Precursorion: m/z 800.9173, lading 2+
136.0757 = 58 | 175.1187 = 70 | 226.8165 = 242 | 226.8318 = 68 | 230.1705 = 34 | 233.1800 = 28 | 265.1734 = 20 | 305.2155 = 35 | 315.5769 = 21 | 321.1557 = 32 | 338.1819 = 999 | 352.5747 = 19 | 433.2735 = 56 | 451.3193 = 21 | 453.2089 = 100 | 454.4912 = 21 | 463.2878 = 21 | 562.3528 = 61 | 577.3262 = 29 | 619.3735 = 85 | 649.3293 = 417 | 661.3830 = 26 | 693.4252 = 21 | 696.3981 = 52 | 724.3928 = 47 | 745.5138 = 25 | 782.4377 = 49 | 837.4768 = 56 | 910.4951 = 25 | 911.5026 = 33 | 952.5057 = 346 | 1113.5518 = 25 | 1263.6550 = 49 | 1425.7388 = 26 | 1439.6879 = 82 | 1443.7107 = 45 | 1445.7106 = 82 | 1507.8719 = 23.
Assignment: [TMTpro]-QSGFLDPVN[Deamidated]YR
Confidence in the match: very high
Close rivals: n/a
Formula: C66[13C]7H110N16[15N]2O22
Calculated monoisotopic mass: 1599.8218 Da
Precursor mass error: -1.1 ppm
Intensity explained: 68%
Bonds covered: 8 of 10
Fragment ions: 338.1819 y2, 649.3293 y5, 952.5057 b6, 453.2089 y3, 175.1187 y1, 136.0757 Imm-Y, 837.4768 b5, 433.2735 b1, 696.3981 a4, 1263.6550 b9, 724.3928 b4, 305.2155 tag ion, 321.1557 y2-NH3, 577.3262 b3

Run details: Proteins were proteolysed with trypsin. Instrument of acquisition: Orbitrap Fusion Lumos.